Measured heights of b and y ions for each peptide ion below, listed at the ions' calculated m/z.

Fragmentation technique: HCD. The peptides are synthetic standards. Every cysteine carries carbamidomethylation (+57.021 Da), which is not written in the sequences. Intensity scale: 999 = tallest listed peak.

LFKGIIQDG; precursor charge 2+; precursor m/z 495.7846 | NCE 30
peak 191.066 I=999 [y2]
peak 261.160 I=240 [b2]
peak 319.125 I=370 [y3]
peak 336.726 I=60 [b6++]
peak 389.255 I=60 [b3]
peak 400.755 I=90 [b7++]
peak 432.209 I=130 [y4]
peak 439.243 I=220 [y8++]
peak 446.276 I=280 [b4]
peak 458.269 I=110 [b8++]
peak 559.360 I=939 [b5]
peak 602.314 I=40 [y6]
peak 672.444 I=779 [b6]
peak 730.409 I=609 [y7]
peak 800.503 I=220 [b7]
peak 877.478 I=350 [y8]

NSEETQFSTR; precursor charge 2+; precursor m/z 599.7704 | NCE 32
peak 175.119 I=140 [y1]
peak 202.082 I=639 [b2]
peak 276.167 I=150 [y2]
peak 319.666 I=10 [y5++]
peak 331.125 I=280 [b3]
peak 363.199 I=539 [y3]
peak 370.190 I=20 [y6++]
peak 460.167 I=70 [b4]
peak 510.267 I=769 [y4]
peak 561.215 I=20 [b5]
peak 638.326 I=500 [y5]
peak 739.373 I=999 [y6]
peak 868.416 I=939 [y7]
peak 997.458 I=669 [y8]
peak 1084.491 I=100 [y9]

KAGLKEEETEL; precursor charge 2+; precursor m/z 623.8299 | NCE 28
peak 132.102 I=120 [y1]
peak 200.139 I=90 [b2]
peak 257.161 I=20 [b3]
peak 261.145 I=90 [y2]
peak 362.192 I=90 [y3]
peak 370.245 I=140 [b4]
peak 378.716 I=20 [b7++]
peak 443.237 I=60 [b8++]
peak 491.235 I=20 [y4]
peak 493.761 I=220 [b9++]
peak 498.340 I=80 [b5]
peak 558.283 I=999 [b10++]
peak 620.277 I=10 [y5]
peak 627.382 I=60 [b6]
peak 756.425 I=70 [b7]
peak 877.415 I=50 [y7]
peak 885.468 I=180 [b8]
peak 986.515 I=200 [b9]
peak 1047.520 I=100 [y9]
peak 1115.558 I=100 [b10]
peak 1118.558 I=130 [y10]

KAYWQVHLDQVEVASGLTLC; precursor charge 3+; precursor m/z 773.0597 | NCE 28
peak 179.048 I=999 [y1]
peak 200.139 I=20 [b2]
peak 292.133 I=320 [y2]
peak 363.203 I=10 [b3]
peak 393.180 I=60 [y3]
peak 571.293 I=30 [b9++]
peak 635.322 I=90 [b10++]
peak 650.318 I=20 [y6]
peak 684.857 I=90 [b11++]
peak 721.355 I=20 [y7]
peak 749.378 I=340 [b12++]
peak 776.409 I=40 [b6]
peak 798.912 I=280 [b13++]
peak 820.423 I=30 [y8]
peak 834.431 I=280 [b14++]
peak 877.947 I=90 [b15++]
peak 906.457 I=200 [b16++]
peak 913.468 I=40 [b7]
peak 962.999 I=130 [b17++]
peak 1013.523 I=120 [b18++]
peak 1026.552 I=20 [b8]
peak 1070.065 I=30 [b19++]
peak 1141.579 I=40 [b9]
peak 1368.706 I=30 [b11]

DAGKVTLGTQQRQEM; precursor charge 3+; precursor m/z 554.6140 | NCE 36
peak 150.058 I=999 [y1]
peak 187.071 I=500 [b2]
peak 244.093 I=81 [b3]
peak 279.101 I=27 [y2]
peak 286.656 I=27 [b6++]
peak 346.163 I=13 [y5++]
peak 371.708 I=13 [b8++]
peak 372.188 I=189 [b4]
peak 407.159 I=27 [y3]
peak 410.193 I=27 [y6++]
peak 460.716 I=13 [y7++]
peak 471.256 I=257 [b5]
peak 545.769 I=40 [y9++]
peak 563.261 I=283 [y4]
peak 572.304 I=270 [b6]
peak 628.341 I=67 [b12++]
peak 685.388 I=95 [b7]
peak 691.319 I=446 [y5]
peak 738.385 I=27 [y13++]
peak 742.409 I=95 [b8]
peak 756.892 I=40 [b14++]
peak 819.378 I=203 [y6]
peak 843.457 I=27 [b9]
peak 920.425 I=40 [y7]
peak 977.447 I=81 [y8]

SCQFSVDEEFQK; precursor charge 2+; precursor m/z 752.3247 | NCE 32
peak 147.113 I=210 [y1]
peak 248.070 I=999 [b2]
peak 275.171 I=300 [y2]
peak 376.129 I=490 [b3]
peak 422.240 I=480 [y3]
peak 523.197 I=140 [b4]
peak 551.282 I=260 [y4]
peak 610.229 I=40 [b5]
peak 680.325 I=260 [y5]
peak 795.352 I=619 [y6]
peak 894.420 I=320 [y7]
peak 981.452 I=789 [y8]
peak 1128.521 I=509 [y9]
peak 1256.579 I=160 [y10]

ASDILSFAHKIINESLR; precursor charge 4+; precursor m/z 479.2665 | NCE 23
peak 159.076 I=220 [b2]
peak 274.103 I=70 [b3]
peak 375.235 I=40 [y3]
peak 387.187 I=10 [b4]
peak 443.254 I=30 [y11+++]
peak 472.265 I=140 [y12+++]
peak 486.795 I=30 [y8++]
peak 504.278 I=40 [y4]
peak 509.960 I=430 [y13+++]
peak 547.654 I=260 [y14+++]
peak 555.325 I=80 [y9++]
peak 580.649 I=40 [b16+++]
peak 585.997 I=999 [y15+++]
peak 590.844 I=100 [y10++]
peak 615.007 I=739 [y16+++]
peak 618.321 I=150 [y5]
peak 664.378 I=140 [y11++]
peak 707.894 I=420 [y12++]
peak 731.405 I=50 [y6]
peak 764.436 I=340 [y13++]
peak 820.978 I=30 [y14++]
peak 844.489 I=10 [y7]

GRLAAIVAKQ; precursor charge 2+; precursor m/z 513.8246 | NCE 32
peak 147.076 I=539 [y1]
peak 275.171 I=320 [y2]
peak 346.208 I=110 [y3]
peak 445.277 I=30 [y4]
peak 469.288 I=90 [b5]
peak 582.372 I=519 [b6]
peak 681.441 I=809 [b7]
peak 752.478 I=999 [b8]
peak 880.573 I=470 [b9]

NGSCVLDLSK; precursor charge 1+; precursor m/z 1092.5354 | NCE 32
peak 147.113 I=100 [y1]
peak 172.072 I=60 [b2]
peak 234.145 I=240 [y2]
peak 259.104 I=120 [b3]
peak 347.229 I=380 [y3]
peak 419.134 I=250 [b4]
peak 462.256 I=999 [y4]
peak 518.203 I=330 [b5]
peak 575.340 I=919 [y5]
peak 631.287 I=100 [b6]
peak 674.408 I=200 [y6]
peak 746.314 I=420 [b7]